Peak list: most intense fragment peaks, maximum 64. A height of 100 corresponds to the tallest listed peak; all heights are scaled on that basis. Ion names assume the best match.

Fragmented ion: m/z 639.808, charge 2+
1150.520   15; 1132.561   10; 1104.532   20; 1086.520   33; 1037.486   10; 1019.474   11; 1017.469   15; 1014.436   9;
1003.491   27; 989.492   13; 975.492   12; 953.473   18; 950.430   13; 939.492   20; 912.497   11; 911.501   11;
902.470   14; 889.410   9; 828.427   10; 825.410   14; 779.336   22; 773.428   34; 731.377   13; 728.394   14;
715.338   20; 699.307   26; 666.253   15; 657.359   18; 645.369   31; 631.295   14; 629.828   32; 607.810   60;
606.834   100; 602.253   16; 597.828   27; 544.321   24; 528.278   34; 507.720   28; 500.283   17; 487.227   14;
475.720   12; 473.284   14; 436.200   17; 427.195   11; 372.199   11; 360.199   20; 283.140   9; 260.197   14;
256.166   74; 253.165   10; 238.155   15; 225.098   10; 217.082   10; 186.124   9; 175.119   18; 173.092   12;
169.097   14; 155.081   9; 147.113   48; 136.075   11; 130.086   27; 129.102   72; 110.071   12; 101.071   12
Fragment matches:
y1 +R	175.119
y3 +M[Oxidation]N	436.200
y5 +DD	666.253
y6 +I	779.336
y10	1150.520
b2 +KG	186.124
b5 +NSL	500.283
b7 +ID	728.394
y3-CH4SO	372.199
y4-CH4SO	487.227
y5-CH4SO	602.253
y6-CH4SO	715.338
y7-CH4SO	828.427
y10-CH4SO	1086.520
b2-NH3	169.097
b3-NH3	283.140
b8-H2O	825.410
parent-CH4SO^2	607.810
parent-NH3^2	631.295
Ranking:
1. KGNSLIDDM[Oxidation]NR, 90%
Modified residues: oxidation on M9; Formula: C50H87N17O20S; Bonds covered: 7 of 10; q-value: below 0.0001; Precursor neutral mass: 1277.601 Da
Likely interfering peptide: ATDSEQTAIANR, 2+, precursor 638.81. Ions: b2 173.092, y3 360.199, y4 473.284, y5 544.321, y6 645.369, y7 773.428, y8 902.470, y10 1104.532

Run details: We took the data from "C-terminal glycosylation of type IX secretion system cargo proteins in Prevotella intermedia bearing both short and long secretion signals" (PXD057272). The origin of the sample is Prevotella intermedia ATCC 25611 = DSM 20706. Recorded for this sample: strain: ATCC 25611; medium: brain-heart infusion and tryptic soy broth with hemin, vitamin K and cysteine; time: 24 h growth. Cleavage enzyme: trypsin. The measurements were made on Orbitrap Fusion Lumos.